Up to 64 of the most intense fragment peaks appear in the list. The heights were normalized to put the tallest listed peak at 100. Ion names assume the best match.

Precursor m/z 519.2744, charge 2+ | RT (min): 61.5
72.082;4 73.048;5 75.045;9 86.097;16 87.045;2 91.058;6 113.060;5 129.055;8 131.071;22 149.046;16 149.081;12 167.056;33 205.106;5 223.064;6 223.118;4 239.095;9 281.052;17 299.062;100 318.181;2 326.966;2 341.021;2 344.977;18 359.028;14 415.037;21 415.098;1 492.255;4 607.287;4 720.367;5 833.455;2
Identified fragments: 86.10 is Imm-L/I; 318.18 is b3; 492.26 is y4; 607.29 is y5; 720.37 is y6; 833.46 is y7
Likeliest peptide: GFILDGYPR (good)
Modified residues: none
Calculated mass: 1036.5342 Da
Matched intensity: 9%
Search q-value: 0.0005
Organism: Plasmodium falciparum
Observed mass: 1036.534 Da
Order not shown by the fragments: G1-F2, G6-R9

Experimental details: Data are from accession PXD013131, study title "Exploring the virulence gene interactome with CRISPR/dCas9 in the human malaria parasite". Organism of origin: Plasmodium falciparum 3D7. Recorded for this sample: strain: 3D7. Protein digestion was performed with trypsin. Instrument: Q Exactive HF-X (fragmentation by HCD).